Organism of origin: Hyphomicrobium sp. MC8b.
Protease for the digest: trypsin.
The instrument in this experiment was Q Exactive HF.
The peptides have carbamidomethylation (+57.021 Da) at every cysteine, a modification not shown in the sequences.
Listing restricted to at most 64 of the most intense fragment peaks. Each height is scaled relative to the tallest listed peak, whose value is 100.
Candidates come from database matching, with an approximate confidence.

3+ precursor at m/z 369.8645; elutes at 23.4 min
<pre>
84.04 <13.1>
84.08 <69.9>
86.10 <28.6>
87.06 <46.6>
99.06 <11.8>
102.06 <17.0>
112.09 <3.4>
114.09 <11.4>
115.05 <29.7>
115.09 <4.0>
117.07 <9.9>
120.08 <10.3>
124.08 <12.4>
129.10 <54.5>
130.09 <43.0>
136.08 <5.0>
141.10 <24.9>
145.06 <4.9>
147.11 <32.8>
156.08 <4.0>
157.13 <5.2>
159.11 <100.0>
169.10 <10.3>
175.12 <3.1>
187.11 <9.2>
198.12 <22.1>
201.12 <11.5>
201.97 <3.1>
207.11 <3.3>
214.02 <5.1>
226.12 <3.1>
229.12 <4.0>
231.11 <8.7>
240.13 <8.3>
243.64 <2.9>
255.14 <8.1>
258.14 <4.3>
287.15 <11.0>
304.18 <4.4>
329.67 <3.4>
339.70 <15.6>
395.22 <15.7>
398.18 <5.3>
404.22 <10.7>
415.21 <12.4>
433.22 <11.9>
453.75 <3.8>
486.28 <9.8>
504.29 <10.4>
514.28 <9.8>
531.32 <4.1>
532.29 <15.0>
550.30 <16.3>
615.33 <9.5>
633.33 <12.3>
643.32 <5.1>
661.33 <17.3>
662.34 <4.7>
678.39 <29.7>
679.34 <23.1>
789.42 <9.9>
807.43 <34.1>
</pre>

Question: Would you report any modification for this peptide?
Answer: None to report.

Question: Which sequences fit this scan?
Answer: GGSVEFRVEK
Est. probability: 0.99

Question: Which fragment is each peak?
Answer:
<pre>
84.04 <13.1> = imm(E-H2O)
84.08 <69.9> = imm(K-NH3)
86.10 <28.6> = ?
87.06 <46.6> = a2+
99.06 <11.8> = ?
102.06 <17.0> = imm(E)
112.09 <3.4> = imm(R-NH3)
114.09 <11.4> = ?
115.05 <29.7> = b2+
115.09 <4.0> = ?
117.07 <9.9> = ?
120.08 <10.3> = imm(F)
124.08 <12.4> = ?
129.10 <54.5> = y1-H2O+
130.09 <43.0> = y1-NH3+
136.08 <5.0> = ?
141.10 <24.9> = ?
145.06 <4.9> = ?
147.11 <32.8> = y1+
156.08 <4.0> = ?
157.13 <5.2> = ?
159.11 <100.0> = ?
169.10 <10.3> = ?
175.12 <3.1> = ?
187.11 <9.2> = ?
198.12 <22.1> = ?
201.12 <11.5> = ?
201.97 <3.1> = ?
207.11 <3.3> = ?
214.02 <5.1> = ?
226.12 <3.1> = ?
229.12 <4.0> = ?
231.11 <8.7> = ?
240.13 <8.3> = ?
243.64 <2.9> = ?
255.14 <8.1> = ?
258.14 <4.3> = y2-H2O+
287.15 <11.0> = ?
304.18 <4.4> = ?
329.67 <3.4> = ?
339.70 <15.6> = y5++
395.22 <15.7> = y6-H2O++
398.18 <5.3> = ?
404.22 <10.7> = y6++
415.21 <12.4> = int. EFR-H2O
433.22 <11.9> = int. EFR
453.75 <3.8> = y7++
486.28 <9.8> = ?
504.29 <10.4> = ?
514.28 <9.8> = ?
531.32 <4.1> = y4+
532.29 <15.0> = int. VEFR
550.30 <16.3> = ?
615.33 <9.5> = ?
633.33 <12.3> = ?
643.32 <5.1> = ?
661.33 <17.3> = ?
662.34 <4.7> = ?
678.39 <29.7> = y5+
679.34 <23.1> = ?
789.42 <9.9> = y6-H2O+
807.43 <34.1> = y6+
</pre>

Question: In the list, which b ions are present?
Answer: b2.

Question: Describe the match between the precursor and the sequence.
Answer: Calculation gives m/z 369.8646, hence an error of -0.3 ppm.

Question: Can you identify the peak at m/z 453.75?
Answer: The identity of the m/z 453.75 peak is y7++: the last 7 residues (VEFRVEK), charge 2+.

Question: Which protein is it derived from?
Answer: Large ribosomal subunit protein uL1 (rplA, A0A1I7ND19, Hyphomicrobium facile), residues 172 to 181; the same sequence is also encoded elsewhere (other genes: 1).